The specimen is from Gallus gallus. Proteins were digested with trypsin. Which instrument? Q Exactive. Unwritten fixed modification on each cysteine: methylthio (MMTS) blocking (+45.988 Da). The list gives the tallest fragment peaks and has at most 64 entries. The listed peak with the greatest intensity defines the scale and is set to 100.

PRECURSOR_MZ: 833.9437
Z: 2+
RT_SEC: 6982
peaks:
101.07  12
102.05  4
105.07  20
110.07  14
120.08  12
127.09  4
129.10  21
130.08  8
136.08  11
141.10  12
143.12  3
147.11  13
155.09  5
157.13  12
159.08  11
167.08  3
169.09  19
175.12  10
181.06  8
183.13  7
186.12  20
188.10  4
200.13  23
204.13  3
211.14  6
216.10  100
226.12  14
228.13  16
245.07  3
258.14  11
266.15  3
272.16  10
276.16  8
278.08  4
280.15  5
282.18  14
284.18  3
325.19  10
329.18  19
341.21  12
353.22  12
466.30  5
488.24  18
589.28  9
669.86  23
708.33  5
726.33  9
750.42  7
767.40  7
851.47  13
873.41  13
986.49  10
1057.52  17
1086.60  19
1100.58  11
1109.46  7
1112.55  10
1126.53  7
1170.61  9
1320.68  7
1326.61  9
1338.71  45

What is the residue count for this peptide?
15 amino acid residues.

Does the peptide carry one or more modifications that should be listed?
No, none to report.

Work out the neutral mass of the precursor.
Neutral mass: 1665.873 Da; formula: (m/z − 1.00728) × 2.

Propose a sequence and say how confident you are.
- SQLPALAIFHTPDEK, 0.99

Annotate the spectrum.
216.10: b2, 1338.71: y12, 669.86: y12++, 488.24: y4, 1057.52: y9, 282.18: LPA internal, 110.07: imm. H, 873.41: y7, 147.11: y1, 353.22: PALA internal, 101.07: imm. Q, 120.08: imm. F, 986.49: y8, 589.28: y5, 726.33: y6, 1170.61: y10, 276.16: y2, 211.14: LP internal, 708.33: y6-H2O, 466.30: PALAI internal, 188.10: a2

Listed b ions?
b2.

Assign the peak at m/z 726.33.
Ion y6 is the peak at m/z 726.33: the last 6 residues (HTPDEK), charge 1+.